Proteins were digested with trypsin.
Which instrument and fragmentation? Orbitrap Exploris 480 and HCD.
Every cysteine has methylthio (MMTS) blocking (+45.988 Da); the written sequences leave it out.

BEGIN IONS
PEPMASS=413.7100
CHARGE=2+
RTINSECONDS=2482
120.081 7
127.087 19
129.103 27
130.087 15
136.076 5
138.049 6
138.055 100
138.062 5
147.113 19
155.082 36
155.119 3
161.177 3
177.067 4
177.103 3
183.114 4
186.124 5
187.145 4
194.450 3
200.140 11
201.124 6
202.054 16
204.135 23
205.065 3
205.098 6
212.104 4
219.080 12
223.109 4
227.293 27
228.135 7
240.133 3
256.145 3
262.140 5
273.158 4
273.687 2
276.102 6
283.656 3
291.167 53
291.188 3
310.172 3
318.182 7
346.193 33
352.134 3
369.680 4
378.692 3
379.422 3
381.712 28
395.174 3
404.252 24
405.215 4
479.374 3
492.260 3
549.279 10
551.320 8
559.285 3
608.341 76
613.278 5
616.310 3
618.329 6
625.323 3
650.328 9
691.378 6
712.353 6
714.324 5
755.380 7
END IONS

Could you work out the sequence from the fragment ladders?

Precursor m/z 413.7100, charge 2+, neutral mass 825.405 Da.

y ladder, starting at 19.018 for water plus a proton, read from the C-terminus:
y1 147.113: +128.095 = K
y2 204.135: +57.022 = G
y3 291.167: +87.032 = S
y4 404.252: +113.085 = L/I
y5 551.320: +147.068 = F
y6 608.341: +57.021 = G
y7 755.380: +147.039 = M(+15.99)
Remainder from the last y ion to MH+: 71.03 = A

The b series goes from the N-terminus, and its starting value is a proton (1.007):
b2 219.080: +218.073 = maybe A + M(+15.99), or M + S; order not shown
b3 276.102: +57.022 = G

Peptide: AM(+15.99)GFLSGK | calculated mass: 825.405 Da. The masses do not tell L from I, so that choice is not read from the ladders.

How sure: 99%
Assigned peaks: 120.081 [imm. F], 129.103 [y1-H2O], 130.087 [y1-NH3], 147.113 [y1], 155.082 [b2-CH4SO], 186.124 [y2-H2O], 204.135 [y2], 212.104 [b3-CH4SO], 219.080 [b2], 273.158 [y3-H2O], 276.102 [b3], 291.167 [y3], 318.182 [internal GFL], 352.134 [internal M(+15.99)GF], 369.680 [y7-NH3 2+], 381.712 [prec-CH4SO 2+], 404.252 [y4], 405.215 [internal GFLS], 551.320 [y5], 559.285 [b6-CH4SO], 608.341 [y6], 616.310 [b7-CH4SO], 691.378 [y7-CH4SO], 755.380 [y7]